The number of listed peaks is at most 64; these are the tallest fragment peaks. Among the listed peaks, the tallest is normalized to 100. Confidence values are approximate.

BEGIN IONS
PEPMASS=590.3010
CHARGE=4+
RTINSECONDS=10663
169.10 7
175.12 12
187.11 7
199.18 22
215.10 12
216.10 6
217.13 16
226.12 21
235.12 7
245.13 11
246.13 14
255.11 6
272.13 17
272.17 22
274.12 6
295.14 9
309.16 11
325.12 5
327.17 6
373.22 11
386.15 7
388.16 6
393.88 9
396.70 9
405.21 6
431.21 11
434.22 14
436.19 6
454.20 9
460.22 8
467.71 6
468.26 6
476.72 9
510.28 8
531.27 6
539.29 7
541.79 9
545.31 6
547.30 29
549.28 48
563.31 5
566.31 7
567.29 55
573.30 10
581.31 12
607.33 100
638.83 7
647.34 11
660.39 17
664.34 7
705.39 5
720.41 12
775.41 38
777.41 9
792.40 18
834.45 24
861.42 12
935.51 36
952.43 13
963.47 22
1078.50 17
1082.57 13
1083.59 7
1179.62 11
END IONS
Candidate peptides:
* AGHTSLPQC[Carbamidomethyl]INPFTNLPHTPR (high, 99%)
Modified residues: carbamidomethylation on C9 | Chemical formula: C103H160N32O30S | Explained intensity: 66% | Cleavages seen: 16 of 20 | Protein: ATP-dependent RNA helicase DHX15 (DHX15, O43143) | Precursor neutral mass: 2357.175 Da | Order taken from the database: A1-S5
Labelled peaks:
* 175.12 = y1
* 216.10 = int. TN
* 217.13 = int. PF-28
* 226.12 = int. PQ
* 235.12 = int. PH
* 245.13 = int. PF
* 246.13 = int. C[Carbamidomethyl]I-28
* 272.17 = y2
* 274.12 = int. C[Carbamidomethyl]I
* 373.22 = y3
* 386.15 = int. PQC[Carbamidomethyl]
* 388.16 = int. C[Carbamidomethyl]IN
* 393.88 = y10^3
* 396.70 = b8^2
* 436.19 = b5-18
* 454.20 = b5
* 460.22 = int. NPFT
* 467.71 = b9-18^2
* 468.26 = y8^2
* 476.72 = b9^2
* 510.28 = y4
* 539.29 = a6
* 541.79 = y9^2
* 549.28 = b6-18
* 567.29 = b6
* 573.30 = int. PFTNL
* 581.31 = y10-18^2
* 607.33 = y5
* 638.83 = y11-17^2
* 647.34 = y11^2
* 664.34 = b7
* 720.41 = y6
* 792.40 = b8
* 834.45 = y7
* 935.51 = y8
* 952.43 = b9
* 1082.57 = y9
* 1179.62 = y10

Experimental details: Sample source (organism): Homo sapiens. The sample: strain: LoVo. Ion dissociation was performed by HCD.